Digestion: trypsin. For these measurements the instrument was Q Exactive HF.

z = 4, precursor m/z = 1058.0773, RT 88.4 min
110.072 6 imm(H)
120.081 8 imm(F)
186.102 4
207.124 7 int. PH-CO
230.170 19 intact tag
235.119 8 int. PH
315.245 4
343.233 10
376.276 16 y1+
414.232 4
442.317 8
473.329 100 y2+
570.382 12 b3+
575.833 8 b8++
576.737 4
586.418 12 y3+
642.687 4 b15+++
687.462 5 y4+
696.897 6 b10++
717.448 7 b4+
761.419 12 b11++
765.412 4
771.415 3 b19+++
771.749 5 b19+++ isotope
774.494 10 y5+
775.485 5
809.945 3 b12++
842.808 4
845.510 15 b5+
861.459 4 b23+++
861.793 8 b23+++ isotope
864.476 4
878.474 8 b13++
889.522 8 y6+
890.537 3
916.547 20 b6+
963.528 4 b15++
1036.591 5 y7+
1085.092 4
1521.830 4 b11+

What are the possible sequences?
1. [+229.1629]-LVQFQAPHLEEPHLGLESGVGGGVVDLNAFDSTLPK[+229.1629] | secure, 99%

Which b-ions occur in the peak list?
b3, b4, b5, b6, b8, b10, b11, b12, b13, b15, b19 and b23.

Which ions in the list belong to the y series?
y1, y2, y3, y4, y5, y6 and y7.